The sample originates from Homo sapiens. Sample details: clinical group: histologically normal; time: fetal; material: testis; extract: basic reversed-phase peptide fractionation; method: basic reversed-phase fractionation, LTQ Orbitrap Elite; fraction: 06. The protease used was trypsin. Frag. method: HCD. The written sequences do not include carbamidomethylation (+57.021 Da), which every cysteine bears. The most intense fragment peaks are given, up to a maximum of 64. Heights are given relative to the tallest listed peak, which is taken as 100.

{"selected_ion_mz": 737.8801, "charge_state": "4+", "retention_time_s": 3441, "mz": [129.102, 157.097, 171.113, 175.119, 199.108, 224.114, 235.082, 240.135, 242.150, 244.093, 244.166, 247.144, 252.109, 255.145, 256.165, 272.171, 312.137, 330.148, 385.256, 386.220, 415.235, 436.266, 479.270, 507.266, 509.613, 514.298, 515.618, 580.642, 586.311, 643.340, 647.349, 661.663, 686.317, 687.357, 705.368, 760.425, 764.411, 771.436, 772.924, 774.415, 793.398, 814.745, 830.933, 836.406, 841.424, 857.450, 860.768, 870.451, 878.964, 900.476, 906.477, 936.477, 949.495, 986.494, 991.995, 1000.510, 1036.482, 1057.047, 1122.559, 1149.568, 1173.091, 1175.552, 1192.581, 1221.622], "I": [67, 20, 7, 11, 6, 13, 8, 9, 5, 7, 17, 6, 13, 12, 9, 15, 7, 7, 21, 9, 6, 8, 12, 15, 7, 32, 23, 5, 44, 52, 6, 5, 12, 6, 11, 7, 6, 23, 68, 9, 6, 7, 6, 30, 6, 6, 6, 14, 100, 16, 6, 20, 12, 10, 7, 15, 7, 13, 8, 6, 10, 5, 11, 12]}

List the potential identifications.
* (carb)-IVNHPTMLQDPDVREFLEKEELPR (prob. 99%)

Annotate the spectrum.
129.102: a_1, 157.097: b_1, 171.113: int(PT-CO), 175.119: y_1, 199.108: int(PT), 224.114: int(NH-CO), 242.150: int(LQ), 244.093: int(QD), 252.109: int(NH), 255.145: y_2-NH3, 256.165: b_2, 272.171: y_2, 312.137: int(PTM-H2O), 330.148: int(PTM), 385.256: y_3, 386.220: y_6 2+, 479.270: a_4, 507.266: b_4, 514.298: y_4, 515.618: y_12 3+, 586.311: y_14 3+, 643.340: y_5, 686.317: int(PTMLQD), 687.357: b_6-H2O, 705.368: b_6, 764.411: y_12-NH3 2+, 771.436: y_6, 772.924: y_12 2+, 814.745: y_20 3+, 836.406: b_7, 870.451: y_14-NH3 2+, 878.964: y_14 2+, 900.476: y_7, 936.477: y_15 2+, 949.495: b_8, 991.995: y_16-NH3 2+, 1000.510: y_16 2+, 1057.047: y_17 2+, 1122.559: y_18 2+, 1173.091: y_19 2+, 1175.552: b_10-NH3, 1192.581: b_10, 1221.622: y_20 2+

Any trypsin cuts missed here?
2 skipped, after R14 and K19.